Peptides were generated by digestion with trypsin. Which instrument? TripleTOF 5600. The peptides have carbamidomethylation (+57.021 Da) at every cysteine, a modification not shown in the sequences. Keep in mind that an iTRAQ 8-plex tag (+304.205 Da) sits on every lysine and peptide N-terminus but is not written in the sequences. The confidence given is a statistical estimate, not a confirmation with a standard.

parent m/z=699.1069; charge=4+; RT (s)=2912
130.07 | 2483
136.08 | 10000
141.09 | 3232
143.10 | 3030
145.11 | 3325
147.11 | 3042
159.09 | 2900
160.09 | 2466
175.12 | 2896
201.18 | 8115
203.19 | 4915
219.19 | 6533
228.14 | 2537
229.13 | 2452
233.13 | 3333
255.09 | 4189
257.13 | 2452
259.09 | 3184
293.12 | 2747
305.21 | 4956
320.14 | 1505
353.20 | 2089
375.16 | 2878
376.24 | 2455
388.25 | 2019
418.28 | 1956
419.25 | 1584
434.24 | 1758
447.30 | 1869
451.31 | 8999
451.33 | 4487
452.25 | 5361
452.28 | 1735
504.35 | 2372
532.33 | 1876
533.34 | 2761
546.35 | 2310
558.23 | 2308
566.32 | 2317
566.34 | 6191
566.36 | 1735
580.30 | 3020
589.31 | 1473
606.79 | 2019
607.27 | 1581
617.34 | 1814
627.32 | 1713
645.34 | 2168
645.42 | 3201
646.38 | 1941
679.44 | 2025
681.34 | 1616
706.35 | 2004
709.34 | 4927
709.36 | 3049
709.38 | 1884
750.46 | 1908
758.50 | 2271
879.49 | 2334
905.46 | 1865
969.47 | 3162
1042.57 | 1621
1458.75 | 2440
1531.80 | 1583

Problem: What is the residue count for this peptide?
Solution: The peptide has 18 residues.

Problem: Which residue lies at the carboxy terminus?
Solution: K (lysine).

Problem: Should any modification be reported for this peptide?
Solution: Yes. Reportable: oxidation on M1.

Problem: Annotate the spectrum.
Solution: y1 +K = 451.31, y2 +D = 566.34, y3 +L = 679.44, y4 +A = 750.46, y5 +E = 879.49, y6 +Y = 1042.57, b1 +M[Oxidation] = 452.25, b2 +Q = 580.30, b3 +E = 709.36, b5 +PY = 969.47, b3-CH4SO = 645.34, b5-CH4SO = 905.46, internal PYN = 375.16, imm Y = 136.08

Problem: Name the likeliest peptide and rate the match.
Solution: M[Oxidation]QEPYNEAVQQLYEALDK
Est. probability: 0.99